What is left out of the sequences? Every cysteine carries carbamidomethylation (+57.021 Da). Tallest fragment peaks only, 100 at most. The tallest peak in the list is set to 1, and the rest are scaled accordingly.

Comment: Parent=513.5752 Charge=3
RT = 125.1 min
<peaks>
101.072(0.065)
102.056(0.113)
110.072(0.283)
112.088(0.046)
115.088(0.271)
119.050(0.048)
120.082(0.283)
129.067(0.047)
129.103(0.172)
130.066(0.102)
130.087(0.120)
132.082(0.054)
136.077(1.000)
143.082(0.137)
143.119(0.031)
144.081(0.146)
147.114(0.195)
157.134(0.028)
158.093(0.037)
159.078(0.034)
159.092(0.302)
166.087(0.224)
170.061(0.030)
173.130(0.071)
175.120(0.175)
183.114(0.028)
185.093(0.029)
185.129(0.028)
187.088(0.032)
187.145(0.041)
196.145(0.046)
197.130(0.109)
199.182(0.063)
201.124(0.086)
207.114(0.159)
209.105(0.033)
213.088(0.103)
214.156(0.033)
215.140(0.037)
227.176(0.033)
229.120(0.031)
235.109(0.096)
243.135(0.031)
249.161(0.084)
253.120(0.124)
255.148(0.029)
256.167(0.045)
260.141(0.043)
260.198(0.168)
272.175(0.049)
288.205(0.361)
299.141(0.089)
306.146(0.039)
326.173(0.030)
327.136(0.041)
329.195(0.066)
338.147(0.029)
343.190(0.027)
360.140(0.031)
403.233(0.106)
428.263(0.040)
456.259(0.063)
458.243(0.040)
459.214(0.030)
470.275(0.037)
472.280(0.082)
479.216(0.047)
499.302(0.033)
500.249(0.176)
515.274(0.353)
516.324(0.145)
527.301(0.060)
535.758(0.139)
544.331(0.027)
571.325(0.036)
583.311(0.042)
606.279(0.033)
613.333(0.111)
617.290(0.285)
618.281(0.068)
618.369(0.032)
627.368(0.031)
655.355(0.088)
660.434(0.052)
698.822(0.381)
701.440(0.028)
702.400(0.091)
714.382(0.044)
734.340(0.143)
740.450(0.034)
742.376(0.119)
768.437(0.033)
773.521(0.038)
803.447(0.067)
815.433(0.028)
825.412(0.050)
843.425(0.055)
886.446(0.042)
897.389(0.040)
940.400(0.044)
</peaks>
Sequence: AAYYISFGEWGPR plus a sodium ion in place of a proton (+21.982 Da), site not determined
Estimated confidence: 0.90
Protein match: Cytochrome c oxidase subunit Va (COX5, Q5APK5)
Position in protein: 85-97
Neutral mass: 1537.704 Da
Fragment assignments:
112.088: R-NH3 immonium
115.088: a2
120.082: F immonium
136.077: Y immonium
143.082: b2
158.093: y1-NH3
159.092: W immonium
175.120: y1
255.148: y2-NH3
272.175: y2
306.146: b3
329.195: y3
479.216: y8++
515.274: y4
535.758: y9++
617.290: y10++
698.822: y11++
734.340: y12++
940.400: y8-NH3

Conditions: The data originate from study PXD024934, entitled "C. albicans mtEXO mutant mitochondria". This sample is of Candida albicans origin. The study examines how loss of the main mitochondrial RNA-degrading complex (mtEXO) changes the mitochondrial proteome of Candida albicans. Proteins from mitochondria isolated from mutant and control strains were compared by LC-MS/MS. The sample: material: isolated mitochondria; extract: FASP trypsin digest. The protease here was trypsin. For these measurements the instrument was LTQ Orbitrap Elite and fragmentation was done by HCD.